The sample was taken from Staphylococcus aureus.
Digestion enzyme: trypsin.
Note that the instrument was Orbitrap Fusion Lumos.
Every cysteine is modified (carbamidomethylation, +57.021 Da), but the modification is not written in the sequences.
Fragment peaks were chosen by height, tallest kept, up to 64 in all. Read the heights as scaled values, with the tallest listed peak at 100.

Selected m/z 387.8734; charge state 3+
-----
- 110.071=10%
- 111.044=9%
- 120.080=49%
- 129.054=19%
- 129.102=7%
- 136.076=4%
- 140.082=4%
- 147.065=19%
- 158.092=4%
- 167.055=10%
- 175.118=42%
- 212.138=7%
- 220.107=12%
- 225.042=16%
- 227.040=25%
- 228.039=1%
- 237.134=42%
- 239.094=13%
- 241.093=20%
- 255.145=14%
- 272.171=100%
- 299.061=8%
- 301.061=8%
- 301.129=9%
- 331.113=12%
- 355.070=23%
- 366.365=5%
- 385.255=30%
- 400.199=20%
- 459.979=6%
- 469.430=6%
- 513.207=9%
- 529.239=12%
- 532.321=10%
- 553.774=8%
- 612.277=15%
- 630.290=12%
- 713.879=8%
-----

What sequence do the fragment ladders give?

Precursor m/z 387.8734 at 3+ works out to 1160.598 Da neutral mass.

Stepping through the y ions from the C-terminus, beginning from water plus a proton (19.018):
y1 175.118: +156.100 = R
y2 272.171: +97.053 = P
y3 385.255: +113.084 = L/I
y4 532.321: +147.066 = F
Gap from the last y ion to MH+: 629.28 = an unassigned stretch

b ions in order from the N-terminus, measured from a proton (1.007):
b2 237.134: +236.127 = a gap that could be H + V
b3 400.199: +163.065 = Y
b4 529.239: +129.040 = E
b5 630.290: +101.051 = T

Partial sequence: [236.127 Da]YETFLPR. L stands for leucine or isoleucine, which have the same mass.

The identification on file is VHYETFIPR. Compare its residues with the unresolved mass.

236.127 Da is VH, whose residues add up to 236.127.
Calculated mass 1160.598 Da; observed 1160.598 Da.

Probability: 99%
Explained peaks:
110.071,imm H
120.080,imm F
136.076,imm Y
158.092,y_1-NH3
175.118,y_1
237.134,b_2
255.145,y_2-NH3
272.171,y_2
301.129,HY internal
385.255,y_3
400.199,b_3
529.239,b_4
532.321,y_4
612.277,b_5-H2O
630.290,b_5